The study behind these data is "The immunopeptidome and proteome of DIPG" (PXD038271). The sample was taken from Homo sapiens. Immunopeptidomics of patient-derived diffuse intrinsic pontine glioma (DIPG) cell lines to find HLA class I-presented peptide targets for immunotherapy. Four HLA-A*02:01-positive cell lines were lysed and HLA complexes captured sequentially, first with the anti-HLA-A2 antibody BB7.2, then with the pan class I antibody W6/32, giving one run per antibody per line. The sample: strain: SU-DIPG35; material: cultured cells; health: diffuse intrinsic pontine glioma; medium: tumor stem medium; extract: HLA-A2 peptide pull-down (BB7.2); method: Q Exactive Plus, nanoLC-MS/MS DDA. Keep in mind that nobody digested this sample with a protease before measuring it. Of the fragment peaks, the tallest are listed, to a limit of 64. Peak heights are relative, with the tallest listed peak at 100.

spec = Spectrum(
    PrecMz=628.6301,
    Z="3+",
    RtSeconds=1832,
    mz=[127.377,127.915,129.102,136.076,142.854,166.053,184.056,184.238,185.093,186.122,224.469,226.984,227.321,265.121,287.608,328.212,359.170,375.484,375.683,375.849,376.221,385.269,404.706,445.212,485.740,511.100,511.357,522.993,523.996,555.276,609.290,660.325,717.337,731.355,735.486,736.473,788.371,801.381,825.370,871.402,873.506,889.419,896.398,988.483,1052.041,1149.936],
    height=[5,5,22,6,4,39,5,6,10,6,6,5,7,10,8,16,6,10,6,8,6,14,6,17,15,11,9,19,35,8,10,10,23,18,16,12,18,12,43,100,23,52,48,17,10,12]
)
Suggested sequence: YRGPAGDATVASEKESVM(+15.99) 0.90
PTMs: oxidation on M18; Molecular formula: C78H126N22O30S; Monoisotopic mass: 1882.8731 Da; Precursor error: -2.5 ppm; Explained intensity: 55%; From protein: Neutral amino acid transporter B(0) (SLC1A5, Q15758); Species: Homo sapiens; Order not shown by the fragments: Y1-D7, S12-E13, K14-S16
Peak assignments: y1 166.053, y2 265.121, y5 609.290, y7 825.370, y8 896.398, b7 717.337, b7^2+ 359.170, b8 788.371, b9 889.419, b9^2+ 445.212, b10 988.483, b9-H2O 871.402, b10-H2O^2+ 485.740, b16-H2O^2+ 801.381, imm. Y 136.076